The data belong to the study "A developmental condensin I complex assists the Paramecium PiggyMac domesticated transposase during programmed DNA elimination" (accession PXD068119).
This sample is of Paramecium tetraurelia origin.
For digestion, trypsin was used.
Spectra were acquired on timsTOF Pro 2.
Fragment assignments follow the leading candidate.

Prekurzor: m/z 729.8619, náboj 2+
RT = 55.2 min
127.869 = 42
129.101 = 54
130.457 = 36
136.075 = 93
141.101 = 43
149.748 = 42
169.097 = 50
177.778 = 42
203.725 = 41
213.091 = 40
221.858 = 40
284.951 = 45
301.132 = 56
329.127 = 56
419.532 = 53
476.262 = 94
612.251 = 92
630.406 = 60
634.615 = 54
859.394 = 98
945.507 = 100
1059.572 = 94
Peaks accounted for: [(476.262, "y4"), (945.507, "y9"), (169.097, "b2 +PA"), (329.127, "b3 +C[+57.0215]"), (141.101, "a2"), (301.132, "a3")]
Candidate: PAC[+57.0215]ANGAILDGFPR
Match probability: 0.90
PTMs: carbamidomethylation on C3 | Calculated monoisotopic mass: 1457.7085 Da | Bond coverage: 4 of 13 | Measured neutral mass: 1457.709 Da | Order not shown by the fragments: P1-A2, A4-N5, G6-D10, G11-R14